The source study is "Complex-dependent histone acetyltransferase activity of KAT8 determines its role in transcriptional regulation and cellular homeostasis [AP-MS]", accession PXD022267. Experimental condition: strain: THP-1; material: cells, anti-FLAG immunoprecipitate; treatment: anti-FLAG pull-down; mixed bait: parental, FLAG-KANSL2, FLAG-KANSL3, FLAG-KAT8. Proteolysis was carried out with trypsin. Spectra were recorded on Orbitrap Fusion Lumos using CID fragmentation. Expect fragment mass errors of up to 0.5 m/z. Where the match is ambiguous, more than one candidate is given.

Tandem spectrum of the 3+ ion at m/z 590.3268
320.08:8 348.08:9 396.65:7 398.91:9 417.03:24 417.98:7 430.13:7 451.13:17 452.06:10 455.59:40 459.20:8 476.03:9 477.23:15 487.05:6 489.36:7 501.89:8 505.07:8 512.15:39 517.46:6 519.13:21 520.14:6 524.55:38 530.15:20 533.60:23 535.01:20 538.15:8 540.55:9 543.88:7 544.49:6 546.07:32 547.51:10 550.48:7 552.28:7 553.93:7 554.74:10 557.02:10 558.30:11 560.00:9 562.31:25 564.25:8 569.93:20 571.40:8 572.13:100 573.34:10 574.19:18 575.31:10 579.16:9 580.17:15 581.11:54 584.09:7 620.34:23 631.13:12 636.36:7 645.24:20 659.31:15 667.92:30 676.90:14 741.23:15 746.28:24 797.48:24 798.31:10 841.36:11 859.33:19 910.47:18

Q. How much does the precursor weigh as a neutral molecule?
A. Applying (m/z − 1.00728) × 3 yields 1767.959 Da.

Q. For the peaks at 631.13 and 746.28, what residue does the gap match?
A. Delta = 115.15; match: aspartate (D) (residue mass 115.03).

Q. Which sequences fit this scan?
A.
1) (tmtpro)-TEDFIIDTLELR, 0.99

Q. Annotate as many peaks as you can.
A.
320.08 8 none
348.08 9 none
396.65 7 none
398.91 9 none
417.03 24 y3
417.98 7 y3 isotope
430.13 7 y7^2+
451.13 17 none
452.06 10 none
455.59 40 b5^2+
459.20 8 none
476.03 9 none
477.23 15 none
487.05 6 none
489.36 7 none
501.89 8 none
505.07 8 none
512.15 39 b6^2+
517.46 6 none
519.13 21 none
520.14 6 none
524.55 38 none
530.15 20 y4
533.60 23 none
535.01 20 none
538.15 8 none
540.55 9 none
543.88 7 none
544.49 6 none
546.07 32 none
547.51 10 none
550.48 7 none
552.28 7 none
553.93 7 none
554.74 10 none
557.02 10 none
558.30 11 none
560.00 9 none
562.31 25 none
564.25 8 none
569.93 20 b7^2+
571.40 8 none
572.13 100 none
573.34 10 none
574.19 18 none
575.31 10 none
579.16 9 none
580.17 15 none
581.11 54 none
584.09 7 none
620.34 23 b8^2+
631.13 12 y5
636.36 7 none
645.24 20 none
659.31 15 none
667.92 30 b9-18^2+
676.90 14 b9^2+
741.23 15 b10^2+
746.28 24 y6
797.48 24 none
798.31 10 none
841.36 11 none
859.33 19 y7
910.47 18 b5

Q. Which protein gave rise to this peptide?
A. Exosome complex component 10 (EXOSC10, Q01780), residues 335 to 346.